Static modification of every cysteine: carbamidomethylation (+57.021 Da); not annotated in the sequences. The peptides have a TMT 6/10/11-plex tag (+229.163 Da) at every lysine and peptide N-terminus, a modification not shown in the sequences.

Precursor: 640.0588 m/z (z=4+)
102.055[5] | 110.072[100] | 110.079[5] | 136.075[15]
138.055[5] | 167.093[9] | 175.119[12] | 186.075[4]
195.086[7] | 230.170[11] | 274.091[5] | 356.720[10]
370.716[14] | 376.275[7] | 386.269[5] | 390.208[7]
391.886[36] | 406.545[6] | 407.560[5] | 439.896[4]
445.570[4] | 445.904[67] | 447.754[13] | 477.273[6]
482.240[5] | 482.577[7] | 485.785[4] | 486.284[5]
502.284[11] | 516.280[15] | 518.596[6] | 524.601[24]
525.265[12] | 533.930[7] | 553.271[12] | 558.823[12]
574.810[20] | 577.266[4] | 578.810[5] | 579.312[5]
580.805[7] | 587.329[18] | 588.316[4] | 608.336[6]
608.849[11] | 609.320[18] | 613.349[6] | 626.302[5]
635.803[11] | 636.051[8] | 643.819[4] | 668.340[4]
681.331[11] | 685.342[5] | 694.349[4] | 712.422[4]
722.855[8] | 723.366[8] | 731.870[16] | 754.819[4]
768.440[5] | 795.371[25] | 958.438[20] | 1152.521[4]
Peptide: RPGAEPGHEGSTGHYNQYSQR 99%
Calculated mass: 2556.2057 Da | Mass error: +0.2 ppm | Matched intensity: 52% | Bonds covered: 14 of 20 | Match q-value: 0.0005
Peak annotations:
102.055[5] [imm(E)] | 110.072[100] [imm(H)] | 110.079[5] [none] | 136.075[15] [imm(Y)]
138.055[5] [none] | 167.093[9] [int. GH-CO] | 175.119[12] [y1] | 186.075[4] [none]
195.086[7] [int. GH] | 230.170[11] [whole tag] | 274.091[5] [none] | 356.720[10] [none]
370.716[14] [b5^2] | 376.275[7] [none] | 386.269[5] [b1] | 390.208[7] [y3]
391.886[36] [none] | 406.545[6] [b10^3] | 407.560[5] [none] | 439.896[4] [none]
445.570[4] [none] | 445.904[67] [none] | 447.754[13] [b7^2] | 477.273[6] [none]
482.240[5] [none] | 482.577[7] [none] | 485.785[4] [none] | 486.284[5] [none]
502.284[11] [none] | 516.280[15] [b8^2] | 518.596[6] [none] | 524.601[24] [none]
525.265[12] [none] | 533.930[7] [b14^3] | 553.271[12] [y4] | 558.823[12] [none]
574.810[20] [none] | 577.266[4] [none] | 578.810[5] [none] | 579.312[5] [none]
580.805[7] [b9^2] | 587.329[18] [none] | 588.316[4] [none] | 608.336[6] [none]
608.849[11] [none] | 609.320[18] [b10^2] | 613.349[6] [none] | 626.302[5] [b16^3]
635.803[11] [parent-NH3^4] | 636.051[8] [parent-NH3^4 isotope] | 643.819[4] [b11-H2O^2] | 668.340[4] [none]
681.331[11] [y5] | 685.342[5] [none] | 694.349[4] [b12-H2O^2] | 712.422[4] [none]
722.855[8] [b13-H2O^2] | 723.366[8] [none] | 731.870[16] [b13^2] | 754.819[4] [y13-H2O^2]
768.440[5] [none] | 795.371[25] [y6] | 958.438[20] [y7] | 1152.521[4] [y9]

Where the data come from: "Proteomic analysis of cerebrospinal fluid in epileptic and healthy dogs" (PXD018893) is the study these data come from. Sampled organism(s): Canis lupus familiaris. The sample: material: cerebrospinal fluid. For digestion, trypsin was used. MS/MS acquired on Q Exactive Plus.